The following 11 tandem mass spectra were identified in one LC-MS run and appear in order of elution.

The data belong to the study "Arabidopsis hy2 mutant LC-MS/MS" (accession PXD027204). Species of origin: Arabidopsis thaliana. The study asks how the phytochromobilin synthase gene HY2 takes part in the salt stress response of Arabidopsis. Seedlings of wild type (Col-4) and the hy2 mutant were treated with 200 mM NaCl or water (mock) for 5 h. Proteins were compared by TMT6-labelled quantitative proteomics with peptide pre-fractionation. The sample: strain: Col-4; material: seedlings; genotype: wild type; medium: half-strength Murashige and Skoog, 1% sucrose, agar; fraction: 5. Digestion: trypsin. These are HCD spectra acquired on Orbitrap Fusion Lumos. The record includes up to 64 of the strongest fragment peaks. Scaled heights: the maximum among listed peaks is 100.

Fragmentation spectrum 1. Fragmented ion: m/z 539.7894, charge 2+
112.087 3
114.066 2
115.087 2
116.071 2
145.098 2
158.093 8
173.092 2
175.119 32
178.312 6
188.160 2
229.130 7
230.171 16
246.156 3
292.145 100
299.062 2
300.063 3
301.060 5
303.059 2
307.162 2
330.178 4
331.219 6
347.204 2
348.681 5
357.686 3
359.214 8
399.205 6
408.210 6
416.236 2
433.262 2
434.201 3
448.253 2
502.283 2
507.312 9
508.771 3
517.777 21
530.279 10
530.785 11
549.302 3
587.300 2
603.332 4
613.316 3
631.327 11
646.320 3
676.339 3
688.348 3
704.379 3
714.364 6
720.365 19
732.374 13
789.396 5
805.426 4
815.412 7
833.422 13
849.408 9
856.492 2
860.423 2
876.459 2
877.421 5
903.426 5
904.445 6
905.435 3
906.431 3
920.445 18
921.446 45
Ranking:
#1 (+229.16)-EGNTTTAR 0.99
Annotated peaks:
112.087 3 imm R-NH3
114.066 2 ?
115.087 2 ?
116.071 2 ?
145.098 2 ?
158.093 8 y1-NH3
173.092 2 ?
175.119 32 y1
178.312 6 ?
188.160 2 ?
229.130 7 y2-NH3
230.171 16 whole tag
246.156 3 y2
292.145 100 ?
299.062 2 ?
300.063 3 ?
301.060 5 ?
303.059 2 ?
307.162 2 ?
330.178 4 y3-NH3
331.219 6 a1
347.204 2 y3
348.681 5 ?
357.686 3 ?
359.214 8 b1
399.205 6 ?
408.210 6 ?
416.236 2 b2
433.262 2 ?
434.201 3 ?
448.253 2 y4
502.283 2 a3
507.312 9 ?
508.771 3 ?
517.777 21 ?
530.279 10 b3
530.785 11 prec-H2O 2+
549.302 3 y5
587.300 2 ?
603.332 4 a4
613.316 3 b4-H2O
631.327 11 b4
646.320 3 y6-NH3
676.339 3 ?
688.348 3 ?
704.379 3 a5
714.364 6 b5-H2O
720.365 19 y7
732.374 13 b5
789.396 5 ?
805.426 4 a6
815.412 7 b6-H2O
833.422 13 b6
849.408 9 ?
856.492 2 ?
860.423 2 ?
876.459 2 ?
877.421 5 ?
903.426 5 ?
904.445 6 ?
905.435 3 ?
906.431 3 ?
920.445 18 ?
921.446 45 ?

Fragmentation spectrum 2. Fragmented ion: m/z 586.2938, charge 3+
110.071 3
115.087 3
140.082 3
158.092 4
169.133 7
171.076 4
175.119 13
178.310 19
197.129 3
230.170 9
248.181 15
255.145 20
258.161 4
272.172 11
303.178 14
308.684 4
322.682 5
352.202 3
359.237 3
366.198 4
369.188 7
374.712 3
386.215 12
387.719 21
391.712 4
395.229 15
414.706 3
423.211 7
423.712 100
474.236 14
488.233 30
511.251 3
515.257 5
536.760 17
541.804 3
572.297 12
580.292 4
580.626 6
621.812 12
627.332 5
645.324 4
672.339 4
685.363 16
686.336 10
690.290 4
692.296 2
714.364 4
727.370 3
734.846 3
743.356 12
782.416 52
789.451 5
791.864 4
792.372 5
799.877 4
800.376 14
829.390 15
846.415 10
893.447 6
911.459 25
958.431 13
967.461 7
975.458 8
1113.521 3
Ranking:
#1 (+229.16)-ERESDEPVAENPR 0.98
Annotated peaks:
110.071 3 ?
115.087 3 ?
140.082 3 ?
158.092 4 y1-NH3
169.133 7 internal PV-CO
171.076 4 ?
175.119 13 y1
178.310 19 ?
197.129 3 internal PV
230.170 9 whole tag
248.181 15 ?
255.145 20 y2-NH3
258.161 4 b2 2+
272.172 11 y2
303.178 14 ?
308.684 4 ?
322.682 5 b3 2+
352.202 3 ?
359.237 3 ?
366.198 4 b4 2+
369.188 7 y3-NH3
374.712 3 ?
386.215 12 y3
387.719 21 ?
391.712 4 y7 2+
395.229 15 ?
414.706 3 b5-H2O 2+
423.211 7 ?
423.712 100 b5 2+
474.236 14 ?
488.233 30 b6 2+
511.251 3 internal PVAEN
515.257 5 y4
536.760 17 b7 2+
541.804 3 ?
572.297 12 ?
580.292 4 prec-H2O 3+
580.626 6 prec-H2O 3+ M+1
621.812 12 b9 2+
627.332 5 b3-NH3
645.324 4 ?
672.339 4 ?
685.363 16 y6
686.336 10 b10 2+
690.290 4 ?
692.296 2 ?
714.364 4 b4-NH3
727.370 3 ?
734.846 3 b11-NH3 2+
743.356 12 b11 2+
782.416 52 y7
789.451 5 ?
791.864 4 ?
792.372 5 ?
799.877 4 ?
800.376 14 ?
829.390 15 b5-NH3
846.415 10 b5
893.447 6 y8-H2O
911.459 25 y8
958.431 13 b6-NH3
967.461 7 ?
975.458 8 b6
1113.521 3 y10

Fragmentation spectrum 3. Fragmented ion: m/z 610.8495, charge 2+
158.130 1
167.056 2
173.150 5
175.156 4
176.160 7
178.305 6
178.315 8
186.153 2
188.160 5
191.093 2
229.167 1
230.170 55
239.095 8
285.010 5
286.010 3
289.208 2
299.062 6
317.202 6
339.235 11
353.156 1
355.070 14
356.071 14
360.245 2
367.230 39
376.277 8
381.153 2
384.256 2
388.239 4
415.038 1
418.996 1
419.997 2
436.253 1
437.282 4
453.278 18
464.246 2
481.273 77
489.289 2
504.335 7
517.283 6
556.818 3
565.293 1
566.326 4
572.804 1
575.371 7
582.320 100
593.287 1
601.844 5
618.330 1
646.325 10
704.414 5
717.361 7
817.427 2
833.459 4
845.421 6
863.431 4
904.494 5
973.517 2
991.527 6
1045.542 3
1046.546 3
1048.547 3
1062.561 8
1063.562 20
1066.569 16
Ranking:
#1 (+229.16)-SAEEAQK(+229.16) 0.90
Annotated peaks:
158.130 1 ?
167.056 2 ?
173.150 5 ?
175.156 4 ?
176.160 7 ?
178.305 6 ?
178.315 8 ?
186.153 2 ?
188.160 5 ?
191.093 2 ?
229.167 1 ?
230.170 55 whole tag
239.095 8 ?
285.010 5 ?
286.010 3 ?
289.208 2 a1
299.062 6 ?
317.202 6 b1
339.235 11 ?
353.156 1 ?
355.070 14 ?
356.071 14 ?
360.245 2 a2
367.230 39 ?
376.277 8 y1
381.153 2 ?
384.256 2 ?
388.239 4 b2
415.038 1 ?
418.996 1 ?
419.997 2 ?
436.253 1 ?
437.282 4 ?
453.278 18 ?
464.246 2 ?
481.273 77 ?
489.289 2 a3
504.335 7 y2
517.283 6 b3
556.818 3 ?
565.293 1 ?
566.326 4 ?
572.804 1 ?
575.371 7 y3
582.320 100 ?
593.287 1 ?
601.844 5 prec-H2O 2+
618.330 1 a4
646.325 10 b4
704.414 5 y4
717.361 7 b5
817.427 2 a6
833.459 4 y5
845.421 6 b6
863.431 4 ?
904.494 5 y6
973.517 2 ?
991.527 6 ?
1045.542 3 ?
1046.546 3 ?
1048.547 3 ?
1062.561 8 ?
1063.562 20 ?
1066.569 16 ?

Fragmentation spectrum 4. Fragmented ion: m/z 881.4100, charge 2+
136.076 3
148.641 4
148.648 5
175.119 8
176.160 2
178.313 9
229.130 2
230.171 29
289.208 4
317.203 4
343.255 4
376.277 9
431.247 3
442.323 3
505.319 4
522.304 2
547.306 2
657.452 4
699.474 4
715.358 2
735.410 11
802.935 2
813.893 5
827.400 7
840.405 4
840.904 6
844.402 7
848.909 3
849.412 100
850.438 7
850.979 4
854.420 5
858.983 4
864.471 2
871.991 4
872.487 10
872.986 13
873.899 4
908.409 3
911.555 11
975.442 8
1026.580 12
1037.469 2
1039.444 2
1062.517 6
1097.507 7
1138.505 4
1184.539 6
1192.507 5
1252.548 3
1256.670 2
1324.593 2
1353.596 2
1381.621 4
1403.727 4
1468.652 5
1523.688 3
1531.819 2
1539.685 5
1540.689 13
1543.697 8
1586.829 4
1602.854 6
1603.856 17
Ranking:
#1 (+229.16)-SGGM(+15.99)SNEMYNTVAR 0.90
Annotated peaks:
136.076 3 imm Y
148.641 4 ?
148.648 5 ?
175.119 8 y1
176.160 2 ?
178.313 9 ?
229.130 2 y2-NH3
230.171 29 whole tag
289.208 4 a1
317.203 4 b1
343.255 4 ?
376.277 9 ?
431.247 3 b3
442.323 3 ?
505.319 4 ?
522.304 2 ?
547.306 2 ?
657.452 4 ?
699.474 4 ?
715.358 2 b6-CH4SO
735.410 11 ?
802.935 2 ?
813.893 5 ?
827.400 7 ?
840.405 4 ?
840.904 6 ?
844.402 7 b7-CH4SO
848.909 3 ?
849.412 100 prec-CH4SO 2+
850.438 7 ?
850.979 4 ?
854.420 5 y7
858.983 4 ?
864.471 2 ?
871.991 4 ?
872.487 10 ?
872.986 13 ?
873.899 4 ?
908.409 3 ?
911.555 11 ?
975.442 8 b8-CH4SO
1026.580 12 ?
1037.469 2 ?
1039.444 2 b8
1062.517 6 ?
1097.507 7 y9
1138.505 4 b9-CH4SO
1184.539 6 y10
1192.507 5 ?
1252.548 3 b10-CH4SO
1256.670 2 ?
1324.593 2 y12-CH4SO
1353.596 2 b11-CH4SO
1381.621 4 y13-CH4SO
1403.727 4 ?
1468.652 5 ?
1523.688 3 ?
1531.819 2 ?
1539.685 5 ?
1540.689 13 ?
1543.697 8 ?
1586.829 4 ?
1602.854 6 ?
1603.856 17 ?
Likely co-fragmented peptide: (+229.16)-LVTRPDDTEEK(+229.16)/2 at m/z 881.00, with y1 376.277, b2 442.323, y2 505.319, b4 699.474, y4 735.410, y5 850.438, b6 911.555, b7 1026.580, y7 1062.517, b9 1256.670

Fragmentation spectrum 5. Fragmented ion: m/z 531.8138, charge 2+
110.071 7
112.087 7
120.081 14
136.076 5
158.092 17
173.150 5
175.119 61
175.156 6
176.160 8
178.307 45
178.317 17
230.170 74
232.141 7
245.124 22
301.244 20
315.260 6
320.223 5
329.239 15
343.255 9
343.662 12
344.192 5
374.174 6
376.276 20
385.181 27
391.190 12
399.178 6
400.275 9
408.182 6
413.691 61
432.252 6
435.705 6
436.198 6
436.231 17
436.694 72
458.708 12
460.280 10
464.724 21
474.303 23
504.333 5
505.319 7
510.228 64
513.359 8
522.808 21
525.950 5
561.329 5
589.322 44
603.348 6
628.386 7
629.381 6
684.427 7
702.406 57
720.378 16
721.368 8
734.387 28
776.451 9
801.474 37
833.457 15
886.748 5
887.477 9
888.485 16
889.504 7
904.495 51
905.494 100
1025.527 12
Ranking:
#1 (+229.16)-VMELVSR 0.98
Annotated peaks:
110.071 7 ?
112.087 7 imm R-NH3
120.081 14 ?
136.076 5 ?
158.092 17 y1-NH3
173.150 5 ?
175.119 61 y1
175.156 6 ?
176.160 8 ?
178.307 45 ?
178.317 17 ?
230.170 74 whole tag
232.141 7 ?
245.124 22 y2-NH3
301.244 20 a1
315.260 6 ?
320.223 5 ?
329.239 15 b1
343.255 9 ?
343.662 12 ?
344.192 5 y3-NH3
374.174 6 internal MEL
376.276 20 ?
385.181 27 ?
391.190 12 ?
399.178 6 ?
400.275 9 ?
408.182 6 ?
413.691 61 ?
432.252 6 ?
435.705 6 ?
436.198 6 ?
436.231 17 ?
436.694 72 ?
458.708 12 ?
460.280 10 b2
464.724 21 ?
474.303 23 y4
504.333 5 ?
505.319 7 ?
510.228 64 ?
513.359 8 ?
522.808 21 prec-H2O 2+
525.950 5 ?
561.329 5 a3
589.322 44 b3
603.348 6 y5
628.386 7 ?
629.381 6 ?
684.427 7 ?
702.406 57 b4
720.378 16 ?
721.368 8 ?
734.387 28 y6
776.451 9 ?
801.474 37 b5
833.457 15 ?
886.748 5 ?
887.477 9 ?
888.485 16 ?
889.504 7 ?
904.495 51 ?
905.494 100 ?
1025.527 12 ?
Likely co-fragmented peptide: (+229.16)-IGINGFGR/2 at m/z 531.82, with y2 232.141, b2 400.275, y4 436.231, b3 513.359, b5 684.427, y7 720.378

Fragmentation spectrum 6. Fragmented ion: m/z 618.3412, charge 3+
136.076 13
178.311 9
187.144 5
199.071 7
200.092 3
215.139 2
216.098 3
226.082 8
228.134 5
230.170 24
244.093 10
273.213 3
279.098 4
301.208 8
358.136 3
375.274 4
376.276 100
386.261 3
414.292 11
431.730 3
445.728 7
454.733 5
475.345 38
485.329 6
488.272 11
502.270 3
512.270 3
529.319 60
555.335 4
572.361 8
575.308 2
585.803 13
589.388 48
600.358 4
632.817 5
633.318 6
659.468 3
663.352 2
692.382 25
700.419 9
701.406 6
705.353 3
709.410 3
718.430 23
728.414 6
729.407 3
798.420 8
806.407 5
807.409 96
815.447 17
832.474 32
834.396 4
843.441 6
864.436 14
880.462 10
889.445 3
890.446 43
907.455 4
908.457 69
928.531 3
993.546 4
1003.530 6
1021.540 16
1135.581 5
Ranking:
#1 (+229.16)-ALDYDTLNENVK(+229.16) 0.99
Annotated peaks:
136.076 13 imm Y
178.311 9 ?
187.144 5 internal TL-CO
199.071 7 ?
200.092 3 ?
215.139 2 internal TL
216.098 3 internal NE-CO
226.082 8 internal NE-H2O
228.134 5 internal LN
230.170 24 whole tag
244.093 10 internal NE
273.213 3 a1
279.098 4 internal DY
301.208 8 b1
358.136 3 internal NEN
375.274 4 ?
376.276 100 y1
386.261 3 ?
414.292 11 b2
431.730 3 ?
445.728 7 ?
454.733 5 ?
475.345 38 y2
485.329 6 ?
488.272 11 ?
502.270 3 ?
512.270 3 ?
529.319 60 b3
555.335 4 ?
572.361 8 y3-NH3
575.308 2 ?
585.803 13 ?
589.388 48 y3
600.358 4 ?
632.817 5 ?
633.318 6 ?
659.468 3 ?
663.352 2 ?
692.382 25 b4
700.419 9 y4-H2O
701.406 6 y4-NH3
705.353 3 ?
709.410 3 ?
718.430 23 y4
728.414 6 ?
729.407 3 ?
798.420 8 ?
806.407 5 ?
807.409 96 b5
815.447 17 y5-NH3
832.474 32 y5
834.396 4 ?
843.441 6 ?
864.436 14 ?
880.462 10 a6
889.445 3 ?
890.446 43 b6-H2O
907.455 4 ?
908.457 69 b6
928.531 3 y6-NH3
993.546 4 a7
1003.530 6 b7-H2O
1021.540 16 b7
1135.581 5 b8

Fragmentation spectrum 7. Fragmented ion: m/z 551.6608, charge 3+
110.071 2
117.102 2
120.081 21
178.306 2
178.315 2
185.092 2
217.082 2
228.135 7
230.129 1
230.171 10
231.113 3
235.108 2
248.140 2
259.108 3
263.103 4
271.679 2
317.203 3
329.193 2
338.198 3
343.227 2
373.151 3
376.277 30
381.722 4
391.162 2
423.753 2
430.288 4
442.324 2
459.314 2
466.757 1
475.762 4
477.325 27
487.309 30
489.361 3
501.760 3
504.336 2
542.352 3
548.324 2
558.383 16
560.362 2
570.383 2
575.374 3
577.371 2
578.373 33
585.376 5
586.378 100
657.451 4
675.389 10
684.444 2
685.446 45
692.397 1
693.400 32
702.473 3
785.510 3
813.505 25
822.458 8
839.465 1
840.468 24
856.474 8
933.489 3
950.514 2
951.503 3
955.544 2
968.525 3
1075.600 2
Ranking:
#1 (+229.16)-SLGVVQFDTTK(+229.16) 0.99
Annotated peaks:
110.071 2 ?
117.102 2 ?
120.081 21 imm F
178.306 2 ?
178.315 2 ?
185.092 2 ?
217.082 2 internal DT
228.135 7 internal VQ
230.129 1 ?
230.171 10 whole tag
231.113 3 ?
235.108 2 internal FD-CO
248.140 2 ?
259.108 3 ?
263.103 4 internal FD
271.679 2 ?
317.203 3 b1
329.193 2 ?
338.198 3 y4-H2O 2+
343.227 2 ?
373.151 3 ?
376.277 30 y1
381.722 4 ?
391.162 2 internal QFD
423.753 2 ?
430.288 4 b2
442.324 2 ?
459.314 2 a3
466.757 1 ?
475.762 4 y6-H2O 2+
477.325 27 y2
487.309 30 b3
489.361 3 ?
501.760 3 ?
504.336 2 ?
542.352 3 ?
548.324 2 ?
558.383 16 a4
560.362 2 y3-H2O
570.383 2 ?
575.374 3 ?
577.371 2 ?
578.373 33 y3
585.376 5 ?
586.378 100 b4
657.451 4 a5
675.389 10 y4-H2O
684.444 2 ?
685.446 45 b5
692.397 1 ?
693.400 32 y4
702.473 3 ?
785.510 3 a6
813.505 25 b6
822.458 8 y5-H2O
839.465 1 ?
840.468 24 y5
856.474 8 ?
933.489 3 ?
950.514 2 y6-H2O
951.503 3 y6-NH3
955.544 2 ?
968.525 3 y6
1075.600 2 b8

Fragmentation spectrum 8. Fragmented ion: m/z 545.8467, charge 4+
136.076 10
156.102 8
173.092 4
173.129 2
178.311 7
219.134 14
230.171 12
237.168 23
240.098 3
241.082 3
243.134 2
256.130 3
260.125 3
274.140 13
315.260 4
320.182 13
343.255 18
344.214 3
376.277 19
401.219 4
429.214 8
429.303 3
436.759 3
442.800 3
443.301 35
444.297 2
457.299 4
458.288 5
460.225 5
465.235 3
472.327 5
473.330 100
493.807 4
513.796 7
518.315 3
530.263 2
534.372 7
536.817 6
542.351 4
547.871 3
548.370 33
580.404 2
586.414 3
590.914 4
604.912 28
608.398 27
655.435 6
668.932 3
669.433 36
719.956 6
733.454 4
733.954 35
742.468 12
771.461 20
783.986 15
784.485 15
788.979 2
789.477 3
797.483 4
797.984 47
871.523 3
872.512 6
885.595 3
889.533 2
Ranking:
#1 (+229.16)-NIAK(+229.16)PIIEEQIPK(+229.16) 0.99
Annotated peaks:
136.076 10 ?
156.102 8 ?
173.092 4 ?
173.129 2 ?
178.311 7 ?
219.134 14 ?
230.171 12 whole tag
237.168 23 y2 2+
240.098 3 ?
241.082 3 ?
243.134 2 internal IE
256.130 3 ?
260.125 3 ?
274.140 13 ?
315.260 4 ?
320.182 13 ?
343.255 18 ?
344.214 3 b1
376.277 19 y1
401.219 4 ?
429.214 8 ?
429.303 3 a2
436.759 3 ?
442.800 3 ?
443.301 35 b4 2+
444.297 2 ?
457.299 4 b2
458.288 5 ?
460.225 5 ?
465.235 3 ?
472.327 5 ?
473.330 100 y2
493.807 4 ?
513.796 7 ?
518.315 3 ?
530.263 2 ?
534.372 7 ?
536.817 6 ?
542.351 4 ?
547.871 3 ?
548.370 33 b6 2+
580.404 2 ?
586.414 3 y3
590.914 4 ?
604.912 28 b7 2+
608.398 27 ?
655.435 6 ?
668.932 3 ?
669.433 36 b8 2+
719.956 6 ?
733.454 4 ?
733.954 35 b9 2+
742.468 12 ?
771.461 20 ?
783.986 15 ?
784.485 15 ?
788.979 2 b10-H2O 2+
789.477 3 b10-NH3 2+
797.483 4 ?
797.984 47 b10 2+
871.523 3 ?
872.512 6 ?
885.595 3 b4
889.533 2 ?

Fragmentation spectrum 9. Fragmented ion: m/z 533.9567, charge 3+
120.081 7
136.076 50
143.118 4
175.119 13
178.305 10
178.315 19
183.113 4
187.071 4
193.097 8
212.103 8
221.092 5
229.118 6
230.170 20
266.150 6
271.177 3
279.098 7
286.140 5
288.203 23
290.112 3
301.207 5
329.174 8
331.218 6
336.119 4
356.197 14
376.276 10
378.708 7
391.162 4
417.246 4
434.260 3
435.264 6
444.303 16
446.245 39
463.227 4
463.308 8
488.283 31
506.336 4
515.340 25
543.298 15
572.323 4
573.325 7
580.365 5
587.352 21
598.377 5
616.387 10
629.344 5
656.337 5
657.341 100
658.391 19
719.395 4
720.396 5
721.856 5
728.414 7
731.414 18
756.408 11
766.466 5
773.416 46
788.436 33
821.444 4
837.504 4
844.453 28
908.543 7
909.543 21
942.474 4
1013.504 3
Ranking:
#1 (+229.16)-TDPNVADAVAELR 0.99
Annotated peaks:
120.081 7 ?
136.076 50 ?
143.118 4 ?
175.119 13 y1
178.305 10 ?
178.315 19 ?
183.113 4 ?
187.071 4 internal AD
193.097 8 ?
212.103 8 internal PN
221.092 5 ?
229.118 6 ?
230.170 20 whole tag
266.150 6 ?
271.177 3 y2-NH3
279.098 7 ?
286.140 5 internal VAD
288.203 23 y2
290.112 3 ?
301.207 5 ?
329.174 8 ?
331.218 6 b1
336.119 4 ?
356.197 14 ?
376.276 10 ?
378.708 7 ?
391.162 4 ?
417.246 4 y3
434.260 3 ?
435.264 6 ?
444.303 16 ?
446.245 39 b2
463.227 4 ?
463.308 8 ?
488.283 31 y4
506.336 4 ?
515.340 25 ?
543.298 15 b3
572.323 4 ?
573.325 7 ?
580.365 5 ?
587.352 21 y5
598.377 5 ?
616.387 10 ?
629.344 5 a4
656.337 5 ?
657.341 100 b4
658.391 19 y6
719.395 4 ?
720.396 5 ?
721.856 5 ?
728.414 7 a5
731.414 18 ?
756.408 11 b5
766.466 5 ?
773.416 46 y7
788.436 33 ?
821.444 4 ?
837.504 4 ?
844.453 28 y8
908.543 7 ?
909.543 21 ?
942.474 4 b7
1013.504 3 b8

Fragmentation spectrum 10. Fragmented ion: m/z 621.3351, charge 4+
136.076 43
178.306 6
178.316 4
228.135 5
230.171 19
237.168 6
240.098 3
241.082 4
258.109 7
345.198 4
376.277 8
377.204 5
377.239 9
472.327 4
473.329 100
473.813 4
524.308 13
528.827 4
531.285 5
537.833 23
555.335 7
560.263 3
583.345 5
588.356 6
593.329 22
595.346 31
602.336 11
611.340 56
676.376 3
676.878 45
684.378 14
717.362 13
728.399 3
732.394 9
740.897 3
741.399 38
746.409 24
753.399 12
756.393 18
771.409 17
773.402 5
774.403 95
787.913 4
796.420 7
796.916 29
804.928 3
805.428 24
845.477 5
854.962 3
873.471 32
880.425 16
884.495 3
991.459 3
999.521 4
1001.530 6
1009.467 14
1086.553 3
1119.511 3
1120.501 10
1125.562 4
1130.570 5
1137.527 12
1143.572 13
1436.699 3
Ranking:
#1 (+229.16)-FFSYVQEYDEK(+229.16)DPK(+229.16) 0.99
Annotated peaks:
136.076 43 imm Y
178.306 6 ?
178.316 4 ?
228.135 5 internal VQ
230.171 19 whole tag
237.168 6 y2 2+
240.098 3 internal QE-H2O
241.082 4 ?
258.109 7 internal QE
345.198 4 ?
376.277 8 y1
377.204 5 ?
377.239 9 b1
472.327 4 ?
473.329 100 y2
473.813 4 ?
524.308 13 b2
528.827 4 y5-H2O 2+
531.285 5 ?
537.833 23 y5 2+
555.335 7 ?
560.263 3 ?
583.345 5 a3
588.356 6 y3
593.329 22 b3-H2O
595.346 31 y6 2+
602.336 11 internal DEK(+229.16)
611.340 56 b3
676.376 3 ?
676.878 45 y7 2+
684.378 14 ?
717.362 13 internal DEK(+229.16)D
728.399 3 ?
732.394 9 y8-H2O 2+
740.897 3 ?
741.399 38 y8 2+
746.409 24 a4
753.399 12 ?
756.393 18 b4-H2O
771.409 17 ?
773.402 5 ?
774.403 95 b4
787.913 4 ?
796.420 7 y9-H2O 2+
796.916 29 y9-NH3 2+
804.928 3 ?
805.428 24 y9 2+
845.477 5 a5
854.962 3 y10 2+
873.471 32 b5
880.425 16 ?
884.495 3 ?
991.459 3 ?
999.521 4 ?
1001.530 6 b6
1009.467 14 ?
1086.553 3 ?
1119.511 3 ?
1120.501 10 ?
1125.562 4 ?
1130.570 5 b7
1137.527 12 ?
1143.572 13 ?
1436.699 3 ?

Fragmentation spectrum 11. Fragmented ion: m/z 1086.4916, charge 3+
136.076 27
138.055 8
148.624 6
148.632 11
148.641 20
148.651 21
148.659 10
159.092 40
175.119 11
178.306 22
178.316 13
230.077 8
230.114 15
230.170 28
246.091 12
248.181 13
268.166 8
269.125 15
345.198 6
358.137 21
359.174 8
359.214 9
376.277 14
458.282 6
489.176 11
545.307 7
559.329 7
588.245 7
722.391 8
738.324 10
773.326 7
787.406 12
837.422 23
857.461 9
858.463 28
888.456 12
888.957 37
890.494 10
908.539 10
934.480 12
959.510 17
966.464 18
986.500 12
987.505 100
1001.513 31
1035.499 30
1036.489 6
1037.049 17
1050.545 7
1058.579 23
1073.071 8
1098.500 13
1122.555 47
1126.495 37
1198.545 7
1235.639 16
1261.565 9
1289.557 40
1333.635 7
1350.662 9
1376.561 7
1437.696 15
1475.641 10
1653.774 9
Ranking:
#1 (+229.16)-ELSYDEC(+57.02)YWESESDISTFQNEIQR 0.99
Annotated peaks:
136.076 27 imm Y
138.055 8 ?
148.624 6 ?
148.632 11 ?
148.641 20 ?
148.651 21 ?
148.659 10 ?
159.092 40 imm W
175.119 11 y1
178.306 22 ?
178.316 13 ?
230.077 8 ?
230.114 15 ?
230.170 28 whole tag
246.091 12 ?
248.181 13 ?
268.166 8 ?
269.125 15 ?
345.198 6 ?
358.137 21 ?
359.174 8 ?
359.214 9 b1
376.277 14 ?
458.282 6 ?
489.176 11 ?
545.307 7 y4
559.329 7 b3
588.245 7 ?
722.391 8 b4
738.324 10 ?
773.326 7 ?
787.406 12 y6
837.422 23 b5
857.461 9 ?
858.463 28 ?
888.456 12 ?
888.957 37 ?
890.494 10 ?
908.539 10 ?
934.480 12 y7
959.510 17 ?
966.464 18 b6
986.500 12 ?
987.505 100 ?
1001.513 31 ?
1035.499 30 ?
1036.489 6 ?
1037.049 17 ?
1050.545 7 ?
1058.579 23 ?
1073.071 8 ?
1098.500 13 a7
1122.555 47 y9
1126.495 37 b7
1198.545 7 ?
1235.639 16 y10
1261.565 9 a8
1289.557 40 b8
1333.635 7 y11-NH3
1350.662 9 y11
1376.561 7 ?
1437.696 15 y12
1475.641 10 b9
1653.774 9 y14